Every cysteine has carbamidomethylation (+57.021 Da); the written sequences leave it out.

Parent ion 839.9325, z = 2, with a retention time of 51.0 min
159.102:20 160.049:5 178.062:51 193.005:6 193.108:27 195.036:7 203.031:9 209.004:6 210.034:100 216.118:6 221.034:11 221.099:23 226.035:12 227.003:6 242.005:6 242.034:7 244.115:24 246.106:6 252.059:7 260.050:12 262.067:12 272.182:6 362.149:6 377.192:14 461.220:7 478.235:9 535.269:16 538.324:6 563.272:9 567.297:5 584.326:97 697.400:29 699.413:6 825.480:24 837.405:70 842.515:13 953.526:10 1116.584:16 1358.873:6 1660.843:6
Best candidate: GYVGWYQQLPGTGPR (99%)
Mods: none; Theoretical neutral mass: 1677.8263 Da; Error: +14.4 ppm; Matched intensity: 48%; Bonds covered: 8 of 14; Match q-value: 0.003; Observed mass: 1677.850 Da; Order not fixed by the main ion series: G1-Y2, V3-G4, P10-G13, P14-R15
Assignments:
584.326: y6
837.405: b7-NH3
697.400: y7
193.108: a2
825.480: y8
221.099: b2
535.269: a5
1116.584: y10
377.192: b4
953.526: y9
563.272: b5
272.182: y2
567.297: y6-NH3

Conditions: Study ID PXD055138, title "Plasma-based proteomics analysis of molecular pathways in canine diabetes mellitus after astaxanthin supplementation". Species of origin: Canis lupus familiaris. Conditions of this sample: material: blood plasma (pooled within group); health: diabetes mellitus; time: day 0; method: nano-LC C18, positive mode, Q-TOF compact, label-free. The peptides result from digestion with trypsin.